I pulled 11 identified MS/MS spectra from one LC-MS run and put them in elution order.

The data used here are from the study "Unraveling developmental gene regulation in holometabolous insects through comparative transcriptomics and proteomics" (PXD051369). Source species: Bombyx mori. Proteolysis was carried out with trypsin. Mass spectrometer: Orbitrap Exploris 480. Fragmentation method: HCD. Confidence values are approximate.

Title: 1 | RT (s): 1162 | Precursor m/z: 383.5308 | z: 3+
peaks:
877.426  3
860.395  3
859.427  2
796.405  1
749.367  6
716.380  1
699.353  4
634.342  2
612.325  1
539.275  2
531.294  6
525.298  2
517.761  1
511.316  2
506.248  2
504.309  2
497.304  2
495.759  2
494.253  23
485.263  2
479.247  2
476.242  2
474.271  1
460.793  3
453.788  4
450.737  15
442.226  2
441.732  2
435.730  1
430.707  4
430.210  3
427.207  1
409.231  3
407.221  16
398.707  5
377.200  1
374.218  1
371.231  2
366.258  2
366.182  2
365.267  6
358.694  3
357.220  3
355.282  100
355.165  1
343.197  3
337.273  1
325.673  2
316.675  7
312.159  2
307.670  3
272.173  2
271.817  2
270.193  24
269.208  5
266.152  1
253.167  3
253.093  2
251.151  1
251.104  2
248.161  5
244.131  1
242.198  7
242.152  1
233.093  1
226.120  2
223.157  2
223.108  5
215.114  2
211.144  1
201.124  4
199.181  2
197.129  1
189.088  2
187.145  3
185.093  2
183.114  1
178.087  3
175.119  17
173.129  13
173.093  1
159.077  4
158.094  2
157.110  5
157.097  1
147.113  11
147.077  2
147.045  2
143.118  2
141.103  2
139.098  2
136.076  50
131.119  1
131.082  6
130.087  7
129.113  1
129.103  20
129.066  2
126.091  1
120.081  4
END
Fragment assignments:
m/z 129.103: y1-H2O
m/z 130.087: y1-NH3
m/z 131.082: a2
m/z 147.113: y1
m/z 159.077: b2
m/z 248.161: y2
m/z 366.182: y6-H2O++
m/z 377.200: y3
m/z 430.210: y7-H2O++
m/z 430.707: y7-NH3++
m/z 495.759: y8++
m/z 506.248: y4
m/z 539.275: y9++
m/z 634.342: y5
m/z 749.367: y6
m/z 860.395: y7-NH3
m/z 877.426: y7
Putative peptide: ASLQDKEETK - high

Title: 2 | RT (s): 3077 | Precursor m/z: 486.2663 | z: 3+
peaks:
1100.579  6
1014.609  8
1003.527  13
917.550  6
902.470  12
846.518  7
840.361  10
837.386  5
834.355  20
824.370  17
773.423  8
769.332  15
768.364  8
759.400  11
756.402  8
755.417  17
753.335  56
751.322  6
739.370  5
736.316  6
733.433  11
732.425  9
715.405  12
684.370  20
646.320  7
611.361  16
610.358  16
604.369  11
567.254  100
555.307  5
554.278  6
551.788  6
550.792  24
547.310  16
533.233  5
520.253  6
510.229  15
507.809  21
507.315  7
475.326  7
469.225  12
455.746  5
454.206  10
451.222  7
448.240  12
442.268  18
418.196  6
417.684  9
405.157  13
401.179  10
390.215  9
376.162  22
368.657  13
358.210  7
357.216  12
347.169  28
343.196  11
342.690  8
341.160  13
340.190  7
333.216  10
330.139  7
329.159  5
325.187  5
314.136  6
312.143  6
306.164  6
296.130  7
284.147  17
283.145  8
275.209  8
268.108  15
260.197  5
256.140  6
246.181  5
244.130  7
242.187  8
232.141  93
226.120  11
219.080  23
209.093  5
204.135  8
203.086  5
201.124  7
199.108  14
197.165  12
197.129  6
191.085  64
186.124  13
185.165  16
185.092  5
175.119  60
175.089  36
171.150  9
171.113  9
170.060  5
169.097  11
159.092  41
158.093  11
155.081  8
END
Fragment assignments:
m/z 242.187: b2
m/z 246.181: y2
m/z 333.216: y3
m/z 340.190: b3-NH3
m/z 342.690: y6++
m/z 357.216: b3
m/z 448.240: y4
m/z 455.746: b8++
m/z 547.310: y5
m/z 550.792: y10++
m/z 554.278: b10-NH3++
m/z 555.307: b5
m/z 684.370: y6
m/z 755.417: y7
m/z 756.402: b7-NH3
m/z 773.423: b7
m/z 902.470: y8
m/z 1003.527: y9
m/z 1100.579: y10
Putative peptide: KLDPTFAHVDSVK - high

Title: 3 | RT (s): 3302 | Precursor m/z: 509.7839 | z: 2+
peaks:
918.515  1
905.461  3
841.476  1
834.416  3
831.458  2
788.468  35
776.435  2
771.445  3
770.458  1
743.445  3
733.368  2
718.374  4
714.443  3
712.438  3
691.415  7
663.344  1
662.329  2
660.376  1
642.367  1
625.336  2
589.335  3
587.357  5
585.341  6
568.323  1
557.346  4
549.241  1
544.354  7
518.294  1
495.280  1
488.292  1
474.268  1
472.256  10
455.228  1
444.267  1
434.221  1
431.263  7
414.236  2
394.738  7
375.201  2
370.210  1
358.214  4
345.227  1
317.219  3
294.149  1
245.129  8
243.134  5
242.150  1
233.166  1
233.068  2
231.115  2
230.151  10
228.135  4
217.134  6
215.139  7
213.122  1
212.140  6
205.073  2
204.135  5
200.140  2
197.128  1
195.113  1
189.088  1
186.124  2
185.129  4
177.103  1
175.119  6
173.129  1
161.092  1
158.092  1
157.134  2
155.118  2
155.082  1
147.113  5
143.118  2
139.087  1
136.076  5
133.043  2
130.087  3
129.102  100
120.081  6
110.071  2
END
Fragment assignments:
m/z 129.102: y1-H2O
m/z 130.087: y1-NH3
m/z 147.113: y1
m/z 215.139: a2
m/z 243.134: b2
m/z 294.149: y2
m/z 663.344: y5
m/z 712.438: y6-CH4SO
m/z 776.435: y6
m/z 841.476: y7-CH4SO
Putative peptide: LELQQIM[Oxidation]K - high
Looks chimeric with: TKPFLNLGK, charge 2, m/z 509.31; its peaks: y2 204.135, b2 230.151, y3 317.219, y4 431.263, b4 474.268, b5 587.357, y6 691.415, y7 788.468

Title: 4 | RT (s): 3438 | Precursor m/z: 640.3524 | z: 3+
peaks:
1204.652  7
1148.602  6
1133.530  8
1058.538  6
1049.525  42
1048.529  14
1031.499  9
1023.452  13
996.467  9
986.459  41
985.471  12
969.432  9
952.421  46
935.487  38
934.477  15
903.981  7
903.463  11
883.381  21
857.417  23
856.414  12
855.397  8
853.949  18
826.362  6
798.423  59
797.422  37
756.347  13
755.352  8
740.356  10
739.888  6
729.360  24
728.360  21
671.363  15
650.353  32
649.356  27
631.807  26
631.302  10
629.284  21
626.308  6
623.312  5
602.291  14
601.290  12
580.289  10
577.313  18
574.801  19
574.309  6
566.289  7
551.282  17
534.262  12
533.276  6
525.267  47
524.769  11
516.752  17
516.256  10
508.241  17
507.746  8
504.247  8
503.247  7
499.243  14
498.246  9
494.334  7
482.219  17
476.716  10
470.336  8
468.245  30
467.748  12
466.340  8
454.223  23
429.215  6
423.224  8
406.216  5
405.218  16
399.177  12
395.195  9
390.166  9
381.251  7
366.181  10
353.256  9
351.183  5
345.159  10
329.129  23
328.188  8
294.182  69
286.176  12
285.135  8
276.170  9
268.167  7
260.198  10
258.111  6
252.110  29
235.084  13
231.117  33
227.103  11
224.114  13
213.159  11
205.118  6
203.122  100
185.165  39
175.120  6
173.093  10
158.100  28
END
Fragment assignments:
m/z 185.165: a2
m/z 213.159: b2
m/z 260.198: y2
m/z 328.188: b3
m/z 649.356: y5
m/z 671.363: y11++
m/z 739.888: y12++
m/z 853.949: y14++
m/z 1204.652: y10
Putative peptide: LVDLHHGEQLKPEYLK - high
Looks chimeric with: TALLGYSDDQAK, charge 2, m/z 641.32; its peaks: b2 173.093, b3 286.176, y7 826.362, y8 883.381, y9 996.467

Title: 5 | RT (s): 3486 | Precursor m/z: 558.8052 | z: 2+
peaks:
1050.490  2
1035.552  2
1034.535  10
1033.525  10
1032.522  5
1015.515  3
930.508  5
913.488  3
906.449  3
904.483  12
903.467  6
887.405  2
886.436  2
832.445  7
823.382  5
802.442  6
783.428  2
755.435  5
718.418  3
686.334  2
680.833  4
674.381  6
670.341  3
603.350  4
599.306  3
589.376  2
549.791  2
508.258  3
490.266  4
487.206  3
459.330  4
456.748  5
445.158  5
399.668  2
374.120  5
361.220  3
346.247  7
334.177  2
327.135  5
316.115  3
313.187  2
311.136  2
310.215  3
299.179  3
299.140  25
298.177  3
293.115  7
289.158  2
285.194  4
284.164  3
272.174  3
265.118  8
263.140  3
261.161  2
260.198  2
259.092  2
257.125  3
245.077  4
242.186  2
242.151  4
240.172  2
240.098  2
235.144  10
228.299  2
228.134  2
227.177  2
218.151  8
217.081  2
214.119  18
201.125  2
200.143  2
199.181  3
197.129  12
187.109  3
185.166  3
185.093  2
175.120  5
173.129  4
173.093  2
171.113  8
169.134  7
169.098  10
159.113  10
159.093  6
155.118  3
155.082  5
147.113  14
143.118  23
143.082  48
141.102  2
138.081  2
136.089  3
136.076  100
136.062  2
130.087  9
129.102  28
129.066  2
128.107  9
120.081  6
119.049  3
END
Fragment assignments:
m/z 159.113: a2
m/z 169.098: b2-H2O
m/z 175.120: y1
m/z 187.109: b2
m/z 361.220: y3
m/z 456.748: y8-H2O++
m/z 490.266: y4
m/z 549.791: prec-H2O++
m/z 603.350: y5
m/z 674.381: y6
m/z 802.442: y7
m/z 913.488: y8-NH3
m/z 930.508: y8
Putative peptide: SVQQALESVR - high
Looks chimeric with: AAAVYYEADEELKAK, charge 3, m/z 557.62; its peaks: b2 143.082, y1 147.113, b3 214.119, y2 218.151, b4 313.187, y3 346.247, y4 459.330, y7 832.445, y9 1032.522

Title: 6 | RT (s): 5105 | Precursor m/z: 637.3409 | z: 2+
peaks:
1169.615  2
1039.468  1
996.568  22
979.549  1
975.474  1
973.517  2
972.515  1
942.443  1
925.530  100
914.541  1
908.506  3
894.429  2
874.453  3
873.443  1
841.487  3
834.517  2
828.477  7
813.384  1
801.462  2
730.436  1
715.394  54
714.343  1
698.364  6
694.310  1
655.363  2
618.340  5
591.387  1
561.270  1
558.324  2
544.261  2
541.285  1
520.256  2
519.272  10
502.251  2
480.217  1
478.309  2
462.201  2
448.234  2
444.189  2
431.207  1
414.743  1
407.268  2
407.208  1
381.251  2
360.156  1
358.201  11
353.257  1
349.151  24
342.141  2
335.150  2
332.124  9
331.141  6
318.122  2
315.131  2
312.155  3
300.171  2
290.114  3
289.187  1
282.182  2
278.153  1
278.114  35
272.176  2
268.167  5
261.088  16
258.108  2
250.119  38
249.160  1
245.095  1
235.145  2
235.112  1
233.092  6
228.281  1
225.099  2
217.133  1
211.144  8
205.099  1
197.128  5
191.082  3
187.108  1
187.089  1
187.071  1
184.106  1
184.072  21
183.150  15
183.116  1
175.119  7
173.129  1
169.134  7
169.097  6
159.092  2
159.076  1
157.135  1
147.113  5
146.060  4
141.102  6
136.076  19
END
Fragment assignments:
m/z 136.076: immonium Y
m/z 141.102: int(AP-CO)
m/z 169.097: int(AP)
m/z 169.134: int(PV-CO)
m/z 175.119: y1
m/z 183.150: int(PL-CO)
m/z 197.128: int(PV)
m/z 211.144: int(PL)
m/z 250.119: a2
m/z 261.088: b2-NH3
m/z 268.167: int(PVA)
m/z 278.114: b2
m/z 282.182: int(APL)
m/z 318.122: y2-NH3
m/z 331.141: b3-H2O
m/z 332.124: b3-NH3
m/z 335.150: y2
m/z 349.151: b3
m/z 358.201: y6++
m/z 381.251: int(LPVA)
m/z 407.268: int(PLPV)
m/z 414.743: y7++
m/z 431.207: y3-NH3
m/z 448.234: y3
m/z 502.251: y4-NH3
m/z 519.272: y4
m/z 541.285: int(PVALC[Carbamidomethyl])
m/z 591.387: int(PLPVAL)
m/z 618.340: y5
m/z 698.364: y6-NH3
m/z 715.394: y6
m/z 828.477: y7
m/z 908.506: y8-NH3
m/z 925.530: y8
m/z 979.549: y9-NH3
m/z 996.568: y9
Putative peptide: NYAPLPVALC[Carbamidomethyl]R - very high

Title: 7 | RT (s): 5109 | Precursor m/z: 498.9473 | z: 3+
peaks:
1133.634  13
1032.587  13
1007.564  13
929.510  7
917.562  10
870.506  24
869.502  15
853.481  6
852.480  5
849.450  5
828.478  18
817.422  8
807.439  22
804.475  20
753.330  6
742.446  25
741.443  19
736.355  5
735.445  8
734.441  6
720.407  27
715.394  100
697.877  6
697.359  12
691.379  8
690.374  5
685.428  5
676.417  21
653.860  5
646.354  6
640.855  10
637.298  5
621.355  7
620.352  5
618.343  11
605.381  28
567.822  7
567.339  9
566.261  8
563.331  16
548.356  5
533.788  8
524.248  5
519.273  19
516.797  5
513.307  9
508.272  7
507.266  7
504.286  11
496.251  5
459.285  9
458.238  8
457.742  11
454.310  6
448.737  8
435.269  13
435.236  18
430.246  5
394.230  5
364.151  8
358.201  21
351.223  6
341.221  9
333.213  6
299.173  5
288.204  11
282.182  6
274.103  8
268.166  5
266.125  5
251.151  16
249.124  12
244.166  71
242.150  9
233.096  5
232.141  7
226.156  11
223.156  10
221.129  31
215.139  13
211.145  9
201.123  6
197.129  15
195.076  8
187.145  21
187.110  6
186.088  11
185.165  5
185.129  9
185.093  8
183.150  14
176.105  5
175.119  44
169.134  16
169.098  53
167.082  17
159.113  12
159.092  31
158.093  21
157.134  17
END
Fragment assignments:
m/z 158.093: y1-NH3
m/z 175.119: y1
m/z 187.145: a2
m/z 197.129: b2-H2O
m/z 215.139: b2
m/z 364.151: int(FTD)
m/z 394.230: y6-NH3++
m/z 435.236: y3
m/z 459.285: y7++
m/z 516.797: y8++
m/z 563.331: y4
m/z 640.855: y10++
m/z 676.417: y5
m/z 804.475: y6
m/z 917.562: y7
m/z 1032.587: y8
m/z 1133.634: y9
Putative peptide: ITFTDLQLKPYR - very high

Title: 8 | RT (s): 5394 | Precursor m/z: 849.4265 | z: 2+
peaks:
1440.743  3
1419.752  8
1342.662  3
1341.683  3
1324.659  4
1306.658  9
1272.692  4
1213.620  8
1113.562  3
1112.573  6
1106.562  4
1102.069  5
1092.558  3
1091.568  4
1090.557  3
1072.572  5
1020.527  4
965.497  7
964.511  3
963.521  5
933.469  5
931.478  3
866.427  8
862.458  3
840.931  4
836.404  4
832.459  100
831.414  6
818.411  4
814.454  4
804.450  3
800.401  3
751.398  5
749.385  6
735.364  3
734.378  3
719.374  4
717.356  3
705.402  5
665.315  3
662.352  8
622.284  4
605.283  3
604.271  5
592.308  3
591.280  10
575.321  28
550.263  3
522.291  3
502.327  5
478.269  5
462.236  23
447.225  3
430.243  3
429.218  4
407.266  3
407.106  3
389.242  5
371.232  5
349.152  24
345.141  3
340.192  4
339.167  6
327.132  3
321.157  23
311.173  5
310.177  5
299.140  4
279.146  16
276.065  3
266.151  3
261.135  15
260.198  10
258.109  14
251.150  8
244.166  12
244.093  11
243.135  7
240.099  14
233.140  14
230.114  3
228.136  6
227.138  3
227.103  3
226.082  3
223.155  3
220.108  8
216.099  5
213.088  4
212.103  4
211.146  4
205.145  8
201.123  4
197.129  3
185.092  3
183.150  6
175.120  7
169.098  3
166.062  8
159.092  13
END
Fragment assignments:
m/z 230.114: a2
m/z 240.099: b2-H2O
m/z 258.109: b2
m/z 260.198: y2
m/z 339.167: b3-H2O
m/z 407.266: y3
m/z 522.291: y4
m/z 734.378: y6-NH3
m/z 751.398: y6
m/z 866.427: y7
m/z 965.497: y8
m/z 1112.573: y9
m/z 1213.620: y10
m/z 1324.659: y11-NH3
m/z 1341.683: y11
m/z 1440.743: y12
Putative peptide: EQVQTFVDQTDFIK - high

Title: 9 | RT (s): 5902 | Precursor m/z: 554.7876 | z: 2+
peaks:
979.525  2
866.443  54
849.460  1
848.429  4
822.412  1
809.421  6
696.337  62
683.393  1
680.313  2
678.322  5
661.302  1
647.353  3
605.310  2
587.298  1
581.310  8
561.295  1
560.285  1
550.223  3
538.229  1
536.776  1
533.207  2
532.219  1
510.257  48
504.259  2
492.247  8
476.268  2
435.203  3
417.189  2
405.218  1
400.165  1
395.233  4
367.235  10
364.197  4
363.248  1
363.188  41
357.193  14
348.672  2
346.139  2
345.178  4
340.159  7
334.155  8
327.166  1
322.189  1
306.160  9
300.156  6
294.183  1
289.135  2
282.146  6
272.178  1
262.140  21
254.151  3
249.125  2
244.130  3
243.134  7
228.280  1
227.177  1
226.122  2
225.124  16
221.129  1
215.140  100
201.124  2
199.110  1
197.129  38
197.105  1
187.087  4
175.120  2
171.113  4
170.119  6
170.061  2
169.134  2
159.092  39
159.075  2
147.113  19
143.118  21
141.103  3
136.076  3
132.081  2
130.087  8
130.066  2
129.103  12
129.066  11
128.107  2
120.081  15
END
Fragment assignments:
m/z 120.081: immonium F
m/z 129.103: y1-H2O
m/z 130.087: y1-NH3
m/z 143.118: int(IG-CO)
m/z 147.113: y1
m/z 159.092: immonium W
m/z 171.113: int(IG)
m/z 215.140: a2
m/z 221.129: int(FT-CO)
m/z 225.124: b2-H2O
m/z 243.134: b2
m/z 244.130: y2-H2O
m/z 249.125: int(FT)
m/z 262.140: y2
m/z 282.146: b3-H2O
m/z 300.156: b3
m/z 306.160: int(WF-CO)
m/z 334.155: int(WF)
m/z 340.159: y5-NH3++
m/z 345.178: y3-H2O
m/z 348.672: y5++
m/z 357.193: int(GLW)
m/z 363.188: y3
m/z 395.233: b4-H2O
m/z 405.218: y6++
m/z 435.203: int(WFT)
m/z 492.247: y4-H2O
m/z 504.259: int(GLWF)
m/z 510.257: y4
m/z 581.310: b5-H2O
m/z 678.322: y5-H2O
m/z 696.337: y5
m/z 809.421: y6
m/z 848.429: y7-H2O
m/z 866.443: y7
m/z 979.525: y8
Putative peptide: EIGLWFTDK - very high

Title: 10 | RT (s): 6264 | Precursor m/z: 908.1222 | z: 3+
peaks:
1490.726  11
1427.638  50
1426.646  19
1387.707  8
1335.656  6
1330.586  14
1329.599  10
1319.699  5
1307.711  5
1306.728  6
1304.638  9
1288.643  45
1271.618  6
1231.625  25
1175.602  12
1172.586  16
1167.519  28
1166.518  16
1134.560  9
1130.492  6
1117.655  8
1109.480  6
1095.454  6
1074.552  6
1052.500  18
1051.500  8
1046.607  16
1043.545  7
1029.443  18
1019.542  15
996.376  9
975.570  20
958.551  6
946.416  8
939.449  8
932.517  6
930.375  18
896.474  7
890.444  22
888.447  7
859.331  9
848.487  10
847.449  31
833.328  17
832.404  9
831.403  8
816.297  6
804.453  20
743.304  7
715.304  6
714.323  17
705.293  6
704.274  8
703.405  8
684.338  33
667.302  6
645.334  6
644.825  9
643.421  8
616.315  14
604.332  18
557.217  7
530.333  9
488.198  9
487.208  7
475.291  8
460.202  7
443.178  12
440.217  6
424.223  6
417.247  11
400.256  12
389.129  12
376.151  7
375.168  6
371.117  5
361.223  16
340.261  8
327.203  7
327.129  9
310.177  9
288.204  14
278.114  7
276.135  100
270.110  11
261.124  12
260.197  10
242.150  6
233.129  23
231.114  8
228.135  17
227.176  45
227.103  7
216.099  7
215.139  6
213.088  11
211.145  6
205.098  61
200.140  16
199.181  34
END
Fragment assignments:
m/z 199.181: a2
m/z 227.176: b2
m/z 260.197: y2
m/z 270.110: int(GPD)
m/z 340.261: b3
m/z 443.178: int(PETD)
m/z 475.291: y4
m/z 604.332: y5
m/z 616.315: y11++
m/z 644.825: y12++
m/z 703.405: y6
m/z 804.453: y7
m/z 831.403: y15-H2O++
m/z 896.474: b8
m/z 932.517: y8
m/z 1019.542: y9
m/z 1043.545: b9
m/z 1134.560: y10
m/z 1172.586: b10
m/z 1231.625: y11
m/z 1271.618: y12-NH3
m/z 1288.643: y12
m/z 1335.656: b11
m/z 1387.707: y13
Putative peptide: IILPETDNFEYVGPDSQTVENTIK - very high

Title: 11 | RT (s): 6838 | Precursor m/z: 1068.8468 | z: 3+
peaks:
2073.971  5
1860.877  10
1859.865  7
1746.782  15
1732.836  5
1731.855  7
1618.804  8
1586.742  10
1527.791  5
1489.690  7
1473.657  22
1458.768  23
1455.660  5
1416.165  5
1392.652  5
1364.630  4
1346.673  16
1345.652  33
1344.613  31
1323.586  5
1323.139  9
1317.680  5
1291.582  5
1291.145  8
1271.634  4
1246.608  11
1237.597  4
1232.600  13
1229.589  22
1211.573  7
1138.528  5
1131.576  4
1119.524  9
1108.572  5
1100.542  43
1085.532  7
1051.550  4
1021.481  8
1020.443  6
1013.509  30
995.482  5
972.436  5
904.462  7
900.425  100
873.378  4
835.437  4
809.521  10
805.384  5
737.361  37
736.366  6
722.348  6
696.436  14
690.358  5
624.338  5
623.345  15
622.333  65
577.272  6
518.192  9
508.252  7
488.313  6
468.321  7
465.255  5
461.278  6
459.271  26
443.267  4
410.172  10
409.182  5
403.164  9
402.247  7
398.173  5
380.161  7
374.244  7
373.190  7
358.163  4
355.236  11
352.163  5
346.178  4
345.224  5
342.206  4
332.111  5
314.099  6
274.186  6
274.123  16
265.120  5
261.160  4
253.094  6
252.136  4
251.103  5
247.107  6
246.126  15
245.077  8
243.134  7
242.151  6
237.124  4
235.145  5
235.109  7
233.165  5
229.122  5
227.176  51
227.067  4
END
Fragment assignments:
m/z 227.067: int(ED-H2O)
m/z 227.176: b2
m/z 233.165: int(LF-CO)
m/z 235.109: int(FS)
m/z 243.134: int(LE)
m/z 245.077: int(ED)
m/z 251.103: int(SY)
m/z 253.094: int(HD)
m/z 261.160: int(LF)
m/z 274.123: int(IC[Carbamidomethyl])
m/z 274.186: y2
m/z 314.099: int(DES-H2O)
m/z 332.111: int(DES)
m/z 345.224: y3
m/z 352.163: int(VHD)
m/z 358.163: int(LED)
m/z 373.190: int(VIC[Carbamidomethyl])
m/z 374.244: b3
m/z 380.161: int(FSY-H2O)
m/z 398.173: int(FSY)
m/z 402.247: y4
m/z 403.164: int(C[Carbamidomethyl]LE)
m/z 409.182: int(DGVH)
m/z 443.267: b4-H2O
m/z 459.271: y5
m/z 461.278: b4
m/z 518.192: int(C[Carbamidomethyl]LED)
m/z 622.333: y6
m/z 624.338: b5
m/z 737.361: y7
m/z 900.425: y8
m/z 1013.509: y9
m/z 1100.542: y10
m/z 1131.576: b10
m/z 1211.573: y11-H2O
m/z 1229.589: y11
m/z 1246.608: b11
m/z 1344.613: y12
m/z 1364.630: b23-H2O++
m/z 1416.165: y25++
m/z 1455.660: y13-H2O
m/z 1458.768: b13
m/z 1473.657: y13
m/z 1489.690: y26++
m/z 1586.742: y14
m/z 1618.804: b14
m/z 1746.782: y15
m/z 1859.865: y16
m/z 1860.877: y16 isotope
m/z 2073.971: y18
Putative peptide: LLFSYVDGVHDVIC[Carbamidomethyl]LEDESIYDYGGAVR - very high